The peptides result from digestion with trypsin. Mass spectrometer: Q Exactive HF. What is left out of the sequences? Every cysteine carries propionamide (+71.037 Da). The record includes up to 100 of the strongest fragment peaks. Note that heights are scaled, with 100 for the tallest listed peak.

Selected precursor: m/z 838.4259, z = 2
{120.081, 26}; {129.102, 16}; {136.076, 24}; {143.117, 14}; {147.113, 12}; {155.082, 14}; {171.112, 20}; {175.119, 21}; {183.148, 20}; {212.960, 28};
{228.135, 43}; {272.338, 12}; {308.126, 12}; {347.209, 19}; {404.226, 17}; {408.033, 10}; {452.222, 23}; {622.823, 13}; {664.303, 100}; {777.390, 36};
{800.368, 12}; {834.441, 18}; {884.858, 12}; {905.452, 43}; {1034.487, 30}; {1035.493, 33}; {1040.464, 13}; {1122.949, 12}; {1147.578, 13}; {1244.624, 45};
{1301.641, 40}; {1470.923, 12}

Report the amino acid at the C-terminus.
The residue is arginine (R).

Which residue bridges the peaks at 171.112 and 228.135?
The gap is 57.023, which matches glycine (G), residue mass 57.021.

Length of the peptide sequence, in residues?
The peptide is 15 residues long.

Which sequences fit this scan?
VAGFGPIEQLPDYNR
Confidence: almost certain

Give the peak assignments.
| m/z | ion |
|---|---|
| 120.081 | immonium F |
| 136.076 | immonium Y |
| 143.117 | a2 |
| 155.082 | internal GP |
| 171.112 | b2 |
| 175.119 | y1 |
| 228.135 | b3 |
| 452.222 | y3 |
| 622.823 | y10^2 |
| 664.303 | y5 |
| 777.390 | y6 |
| 905.452 | y7 |
| 1034.487 | y8 |
| 1035.493 | y8 M+1 |
| 1147.578 | y9 |
| 1244.624 | y10 |
| 1301.641 | y11 |

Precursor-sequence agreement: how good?
The mass error is +0.4 ppm, as the calculated m/z is 838.4256.